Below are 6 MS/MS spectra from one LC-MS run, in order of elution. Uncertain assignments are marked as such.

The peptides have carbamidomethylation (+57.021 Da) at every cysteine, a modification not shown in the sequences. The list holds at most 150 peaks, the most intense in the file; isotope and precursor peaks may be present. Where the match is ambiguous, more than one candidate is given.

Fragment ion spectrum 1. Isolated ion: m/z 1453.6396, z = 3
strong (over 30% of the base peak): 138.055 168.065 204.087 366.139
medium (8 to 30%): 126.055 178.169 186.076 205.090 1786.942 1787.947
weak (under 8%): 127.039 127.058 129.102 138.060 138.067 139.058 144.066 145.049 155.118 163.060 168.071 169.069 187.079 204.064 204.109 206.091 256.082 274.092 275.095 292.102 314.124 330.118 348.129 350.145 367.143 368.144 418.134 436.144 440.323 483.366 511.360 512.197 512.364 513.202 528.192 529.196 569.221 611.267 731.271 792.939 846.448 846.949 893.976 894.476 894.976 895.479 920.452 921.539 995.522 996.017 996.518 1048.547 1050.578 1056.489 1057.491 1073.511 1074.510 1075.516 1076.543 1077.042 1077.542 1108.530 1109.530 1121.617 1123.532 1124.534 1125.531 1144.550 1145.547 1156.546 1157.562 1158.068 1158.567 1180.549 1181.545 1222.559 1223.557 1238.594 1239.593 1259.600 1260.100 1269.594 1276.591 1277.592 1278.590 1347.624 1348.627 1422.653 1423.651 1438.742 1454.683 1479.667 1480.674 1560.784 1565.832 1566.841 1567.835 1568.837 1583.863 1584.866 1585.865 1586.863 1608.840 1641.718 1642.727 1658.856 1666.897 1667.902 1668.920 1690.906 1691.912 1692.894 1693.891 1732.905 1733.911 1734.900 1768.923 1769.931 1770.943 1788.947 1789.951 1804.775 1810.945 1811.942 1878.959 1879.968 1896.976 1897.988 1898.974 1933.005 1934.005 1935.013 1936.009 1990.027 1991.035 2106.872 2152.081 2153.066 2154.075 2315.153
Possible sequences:
1. KVLVAPPSEEANTTK with an N-glycan of about 2774 Da, composition not settled, taking the precursor as the M+1 isotope peak | 90%
Fragment annotation:
- y10, 1073.511
- y11, 1144.550
- b4, 440.323
- b5, 511.360
- b10, 1050.578
- y1-H2O, 129.102
- y10-NH3, 1056.489
- a5, 483.366
- HexNAc fragment, 138.055
- HexNAc fragment, 144.066
- HexNAc-2H2O, 168.065
- HexNAc-H2O, 186.076
- HexNAc, 204.087
- NeuAc-H2O, 274.092
- NeuAc, 292.102
- HexHexNAc, 366.139
- HexHexNAcFuc, 512.197
- Hex2HexNAc, 528.192
- Y1 2+, 893.976
- Y2 2+, 995.522
- Y3 2+, 1076.543
- Y4 2+, 1157.562
- Y0, 1583.863
- Y1, 1786.942
- Y1+Fuc, 1933.005
- int. PPSEEA, 611.267
- HexNAc fragment iso1, 139.058
- HexNAc-2H2O iso1, 169.069
- HexNAc-H2O iso1, 187.079
- HexNAc iso1, 205.090
- HexNAc iso2, 206.091
- NeuAc-H2O iso1, 275.095
- HexHexNAc iso1, 367.143
- HexHexNAc iso2, 368.144
- b5 iso1, 512.364
- HexHexNAcFuc iso1, 513.202
- Hex2HexNAc iso1, 529.196
- Y1 2+ iso1, 894.476
- Y1 2+ iso2, 894.976
- Y1 2+ iso3, 895.479
- Y2 2+ iso1, 996.017
- Y2 2+ iso2, 996.518
- y10-NH3 iso1, 1057.491
- y10 iso1, 1074.510
- y10 iso2, 1075.516
- Y3 2+ iso1, 1077.042
- Y3 2+ iso2, 1077.542
- y11 iso1, 1145.547
- Y4 2+ iso1, 1158.068
- Y4 2+ iso2, 1158.567
- Y0 iso1, 1584.866
- Y0 iso2, 1585.865
- Y0 iso3, 1586.863
- Y1 iso1, 1787.947
- Y1 iso2, 1788.947
- Y1 iso3, 1789.951
- Y1+Fuc iso1, 1934.005
- Y1+Fuc iso2, 1935.013
- Y1+Fuc iso3, 1936.009

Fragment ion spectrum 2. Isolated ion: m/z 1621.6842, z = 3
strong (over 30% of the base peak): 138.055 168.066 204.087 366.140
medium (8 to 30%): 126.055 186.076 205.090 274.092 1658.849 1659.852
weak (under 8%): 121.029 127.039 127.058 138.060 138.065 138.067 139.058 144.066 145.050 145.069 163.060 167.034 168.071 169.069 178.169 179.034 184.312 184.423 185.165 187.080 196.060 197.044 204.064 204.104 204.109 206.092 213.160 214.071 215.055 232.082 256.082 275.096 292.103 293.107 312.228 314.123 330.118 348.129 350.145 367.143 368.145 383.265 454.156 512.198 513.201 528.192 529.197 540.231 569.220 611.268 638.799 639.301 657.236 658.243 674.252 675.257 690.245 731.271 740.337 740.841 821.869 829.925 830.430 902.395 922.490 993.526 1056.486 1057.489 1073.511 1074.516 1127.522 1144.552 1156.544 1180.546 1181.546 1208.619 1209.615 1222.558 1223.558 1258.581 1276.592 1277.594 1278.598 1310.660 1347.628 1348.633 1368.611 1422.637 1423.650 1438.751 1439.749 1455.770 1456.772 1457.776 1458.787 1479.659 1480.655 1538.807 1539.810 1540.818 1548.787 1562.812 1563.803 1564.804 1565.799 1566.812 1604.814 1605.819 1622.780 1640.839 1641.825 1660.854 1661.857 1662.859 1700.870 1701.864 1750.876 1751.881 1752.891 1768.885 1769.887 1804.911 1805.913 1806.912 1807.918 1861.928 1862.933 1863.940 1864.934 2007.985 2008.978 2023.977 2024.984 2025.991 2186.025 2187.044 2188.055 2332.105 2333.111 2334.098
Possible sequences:
1. VLVAPPSEEANTTK, glycosylated (about 3406 Da of glycan, composition uncertain), taking the precursor as the M+1 isotope peak | 90%
Fragment annotation:
- y10, 1073.511
- b2, 213.160
- b3, 312.228
- y10-NH3, 1056.486
- HexNAc fragment, 138.055
- HexNAc fragment, 144.066
- HexNAc-2H2O, 168.066
- HexNAc-H2O, 186.076
- HexNAc, 204.087
- NeuAc-H2O, 274.092
- NeuAc, 292.103
- HexHexNAc, 366.140
- HexHexNAcFuc, 512.198
- Hex2HexNAc, 528.192
- HexHexNAcNeuAc, 657.236
- Y0, 1455.770
- Y1, 1658.849
- Y1+Fuc, 1804.911
- Y2, 1861.928
- int. PPSEE, 540.231
- int. PPSEEA, 611.268
- HexNAc fragment iso1, 145.069
- HexNAc-2H2O iso1, 169.069
- HexNAc-H2O iso1, 187.080
- HexNAc iso1, 205.090
- HexNAc iso2, 206.092
- NeuAc-H2O iso1, 275.096
- NeuAc iso1, 293.107
- HexHexNAc iso1, 367.143
- HexHexNAc iso2, 368.145
- HexHexNAcFuc iso1, 513.201
- Hex2HexNAc iso1, 529.197
- HexHexNAcNeuAc iso1, 658.243
- y10-NH3 iso1, 1057.489
- y10 iso1, 1074.516
- Y0 iso1, 1456.772
- Y0 iso2, 1457.776
- Y0 iso3, 1458.787
- Y1 iso1, 1659.852
- Y1 iso2, 1660.854
- Y1 iso3, 1661.857
- Y1+Fuc iso1, 1805.913
- Y1+Fuc iso2, 1806.912
- Y1+Fuc iso3, 1807.918
- Y2 iso1, 1862.933
- Y2 iso2, 1863.940
- Y2 iso3, 1864.934

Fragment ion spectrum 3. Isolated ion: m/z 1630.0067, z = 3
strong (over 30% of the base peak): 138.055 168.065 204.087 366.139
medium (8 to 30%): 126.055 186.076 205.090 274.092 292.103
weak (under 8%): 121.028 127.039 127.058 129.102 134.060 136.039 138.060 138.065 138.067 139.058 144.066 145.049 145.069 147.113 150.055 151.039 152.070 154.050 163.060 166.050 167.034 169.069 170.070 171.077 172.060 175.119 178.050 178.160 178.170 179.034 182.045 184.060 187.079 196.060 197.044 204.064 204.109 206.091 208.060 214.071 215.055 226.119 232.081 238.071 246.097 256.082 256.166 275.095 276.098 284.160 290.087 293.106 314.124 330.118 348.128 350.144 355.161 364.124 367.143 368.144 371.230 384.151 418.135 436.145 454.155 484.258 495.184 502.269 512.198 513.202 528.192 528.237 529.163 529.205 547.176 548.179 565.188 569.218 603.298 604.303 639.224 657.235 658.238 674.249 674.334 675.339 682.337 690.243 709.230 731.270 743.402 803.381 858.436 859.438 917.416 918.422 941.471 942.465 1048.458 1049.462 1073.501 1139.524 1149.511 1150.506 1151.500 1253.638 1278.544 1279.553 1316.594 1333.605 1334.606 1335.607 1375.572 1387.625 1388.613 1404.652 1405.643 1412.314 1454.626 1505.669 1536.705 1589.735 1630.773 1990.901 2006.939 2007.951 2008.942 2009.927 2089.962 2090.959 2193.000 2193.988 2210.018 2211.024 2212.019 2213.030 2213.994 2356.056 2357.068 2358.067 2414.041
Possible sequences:
1. AVISMLNETMNEAPEETK plus an N-glycan near 2880 Da; its composition is open, taking the precursor as the M+1 isotope peak | 90%
Fragment annotation:
- y5, 603.298
- y6, 674.334
- y8, 917.416
- y9, 1048.458
- y10, 1149.511
- y1-H2O, 129.102
- HexNAc fragment, 138.055
- HexNAc fragment, 144.066
- HexNAc-2H2O, 168.065
- HexNAc-H2O, 186.076
- HexNAc, 204.087
- HexHexNAc, 366.139
- Hex2HexNAc, 528.192
- Y0, 2006.939
- Y1, 2210.018
- HexNAc fragment iso1, 145.069
- HexNAc-2H2O iso1, 169.069
- HexNAc-H2O iso1, 187.079
- HexNAc iso1, 205.090
- HexNAc iso2, 206.091
- HexHexNAc iso1, 367.143
- HexHexNAc iso2, 368.144
- y5 iso1, 604.303
- y6 iso1, 675.339
- y8 iso1, 918.422
- y9 iso1, 1049.462
- y10 iso1, 1150.506
- y10 iso2, 1151.500
- Y0 iso1, 2007.951
- Y0 iso2, 2008.942
- Y1 iso1, 2211.024
- Y1 iso2, 2212.019
- Y1 iso3, 2213.030

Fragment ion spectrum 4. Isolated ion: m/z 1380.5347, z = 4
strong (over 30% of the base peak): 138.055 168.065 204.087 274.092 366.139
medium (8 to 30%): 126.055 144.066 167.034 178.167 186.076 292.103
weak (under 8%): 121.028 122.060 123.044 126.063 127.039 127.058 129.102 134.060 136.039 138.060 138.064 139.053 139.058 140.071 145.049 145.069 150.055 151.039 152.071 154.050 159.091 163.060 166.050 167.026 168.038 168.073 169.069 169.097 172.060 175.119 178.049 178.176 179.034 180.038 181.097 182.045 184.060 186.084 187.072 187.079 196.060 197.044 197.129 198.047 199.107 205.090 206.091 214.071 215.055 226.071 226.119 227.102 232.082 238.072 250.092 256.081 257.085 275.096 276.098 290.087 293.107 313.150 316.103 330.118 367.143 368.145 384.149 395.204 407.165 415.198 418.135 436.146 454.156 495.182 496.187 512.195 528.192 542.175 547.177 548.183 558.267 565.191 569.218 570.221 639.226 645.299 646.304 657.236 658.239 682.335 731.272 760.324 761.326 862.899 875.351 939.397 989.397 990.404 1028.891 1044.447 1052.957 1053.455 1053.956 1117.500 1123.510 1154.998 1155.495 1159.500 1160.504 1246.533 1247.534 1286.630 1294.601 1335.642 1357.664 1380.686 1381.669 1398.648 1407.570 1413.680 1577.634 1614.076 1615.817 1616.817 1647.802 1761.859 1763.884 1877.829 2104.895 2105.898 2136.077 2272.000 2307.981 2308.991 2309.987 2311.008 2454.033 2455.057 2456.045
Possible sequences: no peptide assigned

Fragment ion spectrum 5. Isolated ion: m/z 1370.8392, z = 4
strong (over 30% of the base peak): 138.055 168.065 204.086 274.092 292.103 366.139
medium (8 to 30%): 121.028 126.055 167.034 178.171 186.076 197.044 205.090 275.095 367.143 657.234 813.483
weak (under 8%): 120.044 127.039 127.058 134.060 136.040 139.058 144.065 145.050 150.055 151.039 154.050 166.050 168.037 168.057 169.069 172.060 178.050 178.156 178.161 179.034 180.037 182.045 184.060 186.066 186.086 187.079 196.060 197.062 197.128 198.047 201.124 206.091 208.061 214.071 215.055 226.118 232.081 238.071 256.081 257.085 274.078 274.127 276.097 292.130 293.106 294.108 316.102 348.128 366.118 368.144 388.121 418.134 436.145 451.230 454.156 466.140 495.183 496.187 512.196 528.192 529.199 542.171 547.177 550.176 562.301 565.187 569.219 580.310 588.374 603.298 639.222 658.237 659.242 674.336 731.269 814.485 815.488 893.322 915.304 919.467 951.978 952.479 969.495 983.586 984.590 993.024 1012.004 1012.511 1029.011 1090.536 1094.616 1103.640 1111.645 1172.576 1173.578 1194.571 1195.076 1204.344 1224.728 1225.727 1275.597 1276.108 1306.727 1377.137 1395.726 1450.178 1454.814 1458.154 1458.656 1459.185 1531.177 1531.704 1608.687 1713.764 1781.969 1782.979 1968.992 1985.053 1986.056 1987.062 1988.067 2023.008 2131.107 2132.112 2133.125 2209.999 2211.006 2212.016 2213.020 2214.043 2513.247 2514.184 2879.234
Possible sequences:
1. NNVTEIQGIPGAASGLIK carrying about 3697 Da of N-glycan of unsettled composition, taking the precursor as the M+1 isotope peak | 90%
Fragment annotation:
- y9, 813.483
- y11, 983.586
- y12, 1111.645
- y15, 1454.814
- b9, 969.495
- b9-NH3, 952.479
- HexNAc fragment, 138.055
- HexNAc fragment, 144.065
- HexNAc-2H2O, 168.065
- HexNAc-H2O, 186.076
- HexNAc, 204.086
- NeuAc-H2O, 274.092
- NeuAc, 292.103
- HexHexNAc, 366.139
- HexHexNAcFuc, 512.196
- Hex2HexNAc, 528.192
- HexHexNAcNeuAc, 657.234
- Y0, 1781.969
- Y1, 1985.053
- Y1+Fuc, 2131.107
- int. QG, 186.086
- int. VT, 201.124
- int. PGA, 226.118
- HexNAc fragment iso1, 139.058
- HexNAc-2H2O iso1, 169.069
- HexNAc-H2O iso1, 187.079
- HexNAc iso1, 205.090
- HexNAc iso2, 206.091
- NeuAc-H2O iso1, 275.095
- NeuAc-H2O iso2, 276.097
- NeuAc iso1, 293.106
- NeuAc iso2, 294.108
- HexHexNAc iso1, 367.143
- HexHexNAc iso2, 368.144
- Hex2HexNAc iso1, 529.199
- HexHexNAcNeuAc iso1, 658.237
- HexHexNAcNeuAc iso2, 659.242
- y9 iso1, 814.485
- y9 iso2, 815.488
- y11 iso1, 984.590
- Y0 iso1, 1782.979
- Y1 iso1, 1986.056
- Y1 iso2, 1987.062
- Y1 iso3, 1988.067
- Y1+Fuc iso1, 2132.112
- Y1+Fuc iso2, 2133.125

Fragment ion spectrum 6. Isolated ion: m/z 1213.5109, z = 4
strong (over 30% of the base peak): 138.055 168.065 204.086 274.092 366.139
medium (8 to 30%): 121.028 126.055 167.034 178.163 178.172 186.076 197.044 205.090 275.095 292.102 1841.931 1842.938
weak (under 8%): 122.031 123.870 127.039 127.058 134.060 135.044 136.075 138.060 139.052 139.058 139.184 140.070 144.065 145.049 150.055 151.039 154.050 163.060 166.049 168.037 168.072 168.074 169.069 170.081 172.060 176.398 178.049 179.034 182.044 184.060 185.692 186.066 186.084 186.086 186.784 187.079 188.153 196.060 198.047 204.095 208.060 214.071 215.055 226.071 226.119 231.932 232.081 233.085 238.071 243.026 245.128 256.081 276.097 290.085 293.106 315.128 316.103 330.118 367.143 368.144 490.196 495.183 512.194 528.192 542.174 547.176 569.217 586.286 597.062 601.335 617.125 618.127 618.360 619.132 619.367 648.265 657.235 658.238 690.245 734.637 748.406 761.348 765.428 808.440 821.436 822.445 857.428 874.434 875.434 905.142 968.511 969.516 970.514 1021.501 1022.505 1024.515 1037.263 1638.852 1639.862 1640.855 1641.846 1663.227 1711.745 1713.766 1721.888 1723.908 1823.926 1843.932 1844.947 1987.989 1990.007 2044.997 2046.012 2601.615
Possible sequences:
1. MTQESALIFPFLN[+3210.1373]K selected as M+2 | 90%
Modifications: an N-glycan of composition HexNAc6Hex6Fuc1NeuAc3 on N13 | Calculated monoisotopic mass: 4847.9861 Da
Fragment annotation:
- y5, 618.360
- y6, 765.428
- b7, 761.348
- b8, 874.434
- b9, 1021.501
- y6-NH3, 748.406
- HexNAc fragment, 138.055
- HexNAc fragment, 144.065
- HexNAc-2H2O, 168.065
- HexNAc-H2O, 186.076
- HexNAc, 204.086
- NeuAc-H2O, 274.092
- NeuAc, 292.102
- HexHexNAc, 366.139
- Hex2HexNAc, 528.192
- HexHexNAcNeuAc, 657.235
- Y0, 1638.852
- Y1, 1841.931
- Y1+Fuc, 1987.989
- Y2, 2044.997
- int. FP, 245.128
- HexNAc fragment iso1, 139.058
- HexNAc-2H2O iso1, 169.069
- HexNAc iso1, 205.090
- NeuAc-H2O iso1, 275.095
- NeuAc-H2O iso2, 276.097
- NeuAc iso1, 293.106
- HexHexNAc iso1, 367.143
- HexHexNAc iso2, 368.144
- y5 iso1, 619.367
- HexHexNAcNeuAc iso1, 658.238
- b8 iso1, 875.434
- b9 iso1, 1022.505
- Y0 iso1, 1639.862
- Y0 iso2, 1640.855
- Y0 iso3, 1641.846
- Y1 iso1, 1842.938
- Y1 iso2, 1843.932
- Y1 iso3, 1844.947
- Y2 iso1, 2046.012

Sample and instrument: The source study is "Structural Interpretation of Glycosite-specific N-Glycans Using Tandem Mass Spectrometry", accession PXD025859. Sample conditions: organism: Mus musculus; material: brain; treatment: untreated; extract: C18 desalting, MAX then HILIC glycopeptide enrichment. Peptides were produced with trypsin as the protease. Instrument = Orbitrap Fusion Lumos; fragmentation = HCD.